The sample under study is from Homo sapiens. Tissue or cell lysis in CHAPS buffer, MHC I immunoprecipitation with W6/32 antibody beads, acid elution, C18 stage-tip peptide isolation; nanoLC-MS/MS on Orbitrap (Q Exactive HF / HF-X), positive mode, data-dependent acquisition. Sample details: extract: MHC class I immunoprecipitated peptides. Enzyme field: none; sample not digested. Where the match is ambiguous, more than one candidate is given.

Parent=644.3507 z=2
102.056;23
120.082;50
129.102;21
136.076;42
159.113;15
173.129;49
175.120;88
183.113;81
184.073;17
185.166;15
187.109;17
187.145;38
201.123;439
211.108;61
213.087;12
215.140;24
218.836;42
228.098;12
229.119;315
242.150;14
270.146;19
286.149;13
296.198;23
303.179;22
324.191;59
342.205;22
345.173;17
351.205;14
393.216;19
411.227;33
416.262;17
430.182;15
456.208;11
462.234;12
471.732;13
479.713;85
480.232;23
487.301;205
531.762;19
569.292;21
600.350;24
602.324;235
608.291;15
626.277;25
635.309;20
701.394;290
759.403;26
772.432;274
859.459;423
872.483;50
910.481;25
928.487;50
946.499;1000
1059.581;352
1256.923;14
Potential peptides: {"EVISSAVDALQR": "99%"}
Mods: none; Calculated monoisotopic mass: 1286.6830 Da; Error: +3.0 ppm; Intensity explained: 82%; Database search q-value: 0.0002; Source protein: Condensin-2 complex subunit D3 (NCAPD3, P42695); Protein positions: 793-804; Protein's organism: Homo sapiens; Residues whose order the peaks leave open: E1-V2
Assignments:
y1 175.120
y2 303.179
y3 416.262
y4 487.301
y5 602.324
y6 701.394
y6^2 351.205
y7 772.432
y8 859.459
y9 946.499
y10 1059.581
b2 229.119
b3 342.205
y2-NH3 286.149
y9-H2O 928.487
b2-H2O 211.108
b3-H2O 324.191
b4-H2O 411.227
b6-H2O 569.292
a1 102.056
a2 201.123
int(LQ) 242.150